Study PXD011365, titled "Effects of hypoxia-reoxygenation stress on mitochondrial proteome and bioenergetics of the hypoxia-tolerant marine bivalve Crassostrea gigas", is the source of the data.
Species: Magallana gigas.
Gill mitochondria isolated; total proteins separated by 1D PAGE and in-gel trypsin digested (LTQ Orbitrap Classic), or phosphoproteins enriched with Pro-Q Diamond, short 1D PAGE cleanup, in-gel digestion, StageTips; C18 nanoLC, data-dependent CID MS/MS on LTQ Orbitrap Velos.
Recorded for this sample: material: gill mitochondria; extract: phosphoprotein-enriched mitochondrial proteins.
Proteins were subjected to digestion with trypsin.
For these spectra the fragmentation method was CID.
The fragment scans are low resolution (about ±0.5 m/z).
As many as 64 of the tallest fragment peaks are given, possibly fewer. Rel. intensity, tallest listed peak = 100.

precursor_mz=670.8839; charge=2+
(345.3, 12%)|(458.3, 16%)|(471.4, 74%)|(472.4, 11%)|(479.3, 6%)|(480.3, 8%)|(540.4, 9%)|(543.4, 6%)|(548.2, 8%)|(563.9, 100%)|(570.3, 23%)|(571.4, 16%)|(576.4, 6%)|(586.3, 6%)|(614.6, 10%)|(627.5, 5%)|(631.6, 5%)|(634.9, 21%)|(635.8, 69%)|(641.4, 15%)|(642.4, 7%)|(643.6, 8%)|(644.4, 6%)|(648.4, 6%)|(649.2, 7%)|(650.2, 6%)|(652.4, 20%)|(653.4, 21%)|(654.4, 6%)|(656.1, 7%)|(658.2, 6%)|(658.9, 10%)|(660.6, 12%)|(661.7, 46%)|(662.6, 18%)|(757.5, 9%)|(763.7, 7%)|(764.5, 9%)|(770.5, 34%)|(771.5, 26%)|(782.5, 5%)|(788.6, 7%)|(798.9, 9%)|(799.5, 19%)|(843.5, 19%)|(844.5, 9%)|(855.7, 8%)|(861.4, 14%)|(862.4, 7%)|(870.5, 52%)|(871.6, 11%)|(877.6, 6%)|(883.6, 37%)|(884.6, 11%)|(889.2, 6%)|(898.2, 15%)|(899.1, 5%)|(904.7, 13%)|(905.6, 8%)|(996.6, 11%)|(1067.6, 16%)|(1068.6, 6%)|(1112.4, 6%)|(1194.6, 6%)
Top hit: LC[+57.0215]AIIEAVPNIK
Reliability: 99%
Mods: carbamidomethylation on C2
Theoretical neutral mass: 1339.7534 Da
Mass error: -0.1 ppm
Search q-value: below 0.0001
Measured neutral mass: 1339.753 Da
Order not shown by the fragments: P9-I11
Fragment annotation: 345.3 is b3, 458.3 is b4, 471.4 is y4, 472.4 is y4 isotope, 543.4 is a5, 570.3 is y5, 571.4 is b5, 614.6 is y11++, 641.4 is y6, 642.4 is y6 isotope, 661.7 is prec-H2O++, 770.5 is y7, 870.5 is b8, 871.6 is b8 isotope, 883.6 is y8, 884.6 is y8 isotope, 996.6 is y9, 1067.6 is y10, 1068.6 is y10 isotope, 1194.6 is b11